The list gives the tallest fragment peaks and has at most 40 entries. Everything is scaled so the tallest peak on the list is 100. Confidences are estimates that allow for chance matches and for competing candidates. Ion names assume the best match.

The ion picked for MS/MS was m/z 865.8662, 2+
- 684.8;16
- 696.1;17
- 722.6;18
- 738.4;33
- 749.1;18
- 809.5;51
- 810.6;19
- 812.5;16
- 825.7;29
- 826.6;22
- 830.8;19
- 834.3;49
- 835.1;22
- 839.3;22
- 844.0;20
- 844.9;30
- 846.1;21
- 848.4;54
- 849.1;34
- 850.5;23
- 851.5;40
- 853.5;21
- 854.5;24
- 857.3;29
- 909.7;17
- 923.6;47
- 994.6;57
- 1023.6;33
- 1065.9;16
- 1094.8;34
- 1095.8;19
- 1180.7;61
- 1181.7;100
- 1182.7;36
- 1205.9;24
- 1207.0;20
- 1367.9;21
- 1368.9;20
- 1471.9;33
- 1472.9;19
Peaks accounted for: [(684.8, "y11^2+"), (749.1, "y12^2+"), (857.3, "prec-18^2+"), (909.7, "y7"), (1023.6, "y8"), (1094.8, "y9"), (1095.8, "y9 isotope"), (1181.7, "y10"), (1182.7, "y10 isotope"), (1367.9, "y11"), (1368.9, "y11 isotope")]
Best hit: YAEWSANM(+15.99)LEEDEK (high)
Mods: oxidation on M8; Chemical formula: C74H107N17O29S; Calculated monoisotopic mass: 1729.7141 Da; Precursor error: +2.1 ppm; Matched intensity: 29%; Backbone bonds with an ion: 6 of 13; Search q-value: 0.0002; Measured neutral mass: 1729.718 Da; Stretches of unproven order: Y1-A2, M8-K14

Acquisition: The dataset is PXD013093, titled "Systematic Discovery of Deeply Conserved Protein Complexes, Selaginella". The material is from Selaginella moellendorffii. Sample conditions: run type: fraction series; material: green tissue; extract: native protein extract, size exclusion chromatography; fraction: SEC fraction 23. The digestion used trypsin. The mass spectrometer was Orbitrap Fusion Lumos. Fragment m/z values are accurate only to about 0.5.